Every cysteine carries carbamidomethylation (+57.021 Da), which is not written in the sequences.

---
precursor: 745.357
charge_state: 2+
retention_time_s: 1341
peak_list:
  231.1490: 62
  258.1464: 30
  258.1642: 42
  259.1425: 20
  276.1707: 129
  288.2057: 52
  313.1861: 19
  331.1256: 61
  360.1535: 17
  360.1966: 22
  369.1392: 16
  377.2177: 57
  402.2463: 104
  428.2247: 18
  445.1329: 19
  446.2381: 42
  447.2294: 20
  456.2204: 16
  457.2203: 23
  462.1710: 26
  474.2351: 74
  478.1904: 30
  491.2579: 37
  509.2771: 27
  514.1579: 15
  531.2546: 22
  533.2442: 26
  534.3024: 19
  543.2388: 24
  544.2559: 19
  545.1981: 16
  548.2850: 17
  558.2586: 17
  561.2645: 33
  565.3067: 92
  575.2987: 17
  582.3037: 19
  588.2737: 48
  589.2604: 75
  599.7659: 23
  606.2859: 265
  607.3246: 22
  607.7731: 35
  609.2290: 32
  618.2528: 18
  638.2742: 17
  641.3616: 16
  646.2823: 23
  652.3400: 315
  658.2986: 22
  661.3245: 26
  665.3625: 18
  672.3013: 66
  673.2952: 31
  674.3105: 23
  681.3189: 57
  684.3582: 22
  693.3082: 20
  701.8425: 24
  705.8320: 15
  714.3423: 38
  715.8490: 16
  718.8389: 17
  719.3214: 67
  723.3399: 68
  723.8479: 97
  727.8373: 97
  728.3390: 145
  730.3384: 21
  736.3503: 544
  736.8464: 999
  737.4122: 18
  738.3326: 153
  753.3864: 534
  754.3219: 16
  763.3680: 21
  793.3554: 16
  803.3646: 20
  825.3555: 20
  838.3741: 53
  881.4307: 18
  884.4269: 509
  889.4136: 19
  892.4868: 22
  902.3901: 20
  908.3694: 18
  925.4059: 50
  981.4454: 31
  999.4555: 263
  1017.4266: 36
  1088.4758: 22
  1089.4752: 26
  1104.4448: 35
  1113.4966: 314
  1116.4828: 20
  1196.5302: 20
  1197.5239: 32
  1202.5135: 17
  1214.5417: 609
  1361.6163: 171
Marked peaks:
y2	288.2057
y3	402.2463
y4	565.3067
y5	652.3400
y6	753.3864
y7	884.4269
y8	999.4555
y9	1113.4966
y10	1214.5417
y10 2+	607.7731
y11	1361.6163
b2	276.1707
b3	377.2177
b4	491.2579
b5	606.2859
b7	838.3741
b8	925.4059
b9	1088.4758
b10	1202.5135
b11 2+	658.2986
y4-NH3	548.2850
y8-H2O	981.4454
y10-H2O	1196.5302
y10-NH3	1197.5239
y11-H2O 2+	672.3013
b2-NH3	259.1425
b4-NH3	474.2351
b5-H2O	588.2737
b5-NH3	589.2604
b6-H2O	719.3214
b8-NH3	908.3694
precursor-H2O 2+	736.3503
precursor-NH3 2+	736.8464
int. TND	331.1256
int. FTND	478.1904
b9 iso1	1089.4752
Sequences that fit:
#1 KFTNDMTSYNLR, probability 50%
#2 KFTNDMTSYNIR, probability 50%
I/L variants: identical fragment masses.
Precursor neutral mass: 1488.699 Da

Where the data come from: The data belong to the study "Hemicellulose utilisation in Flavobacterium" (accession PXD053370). The sample material stems from Flavobacterium sp. F52. Sample details: strain: DSM2064 (UW101); material: whole cells; medium: minimal A medium with xyloglucan. Enzymatic digestion was performed using trypsin. Recorded on Orbitrap Fusion.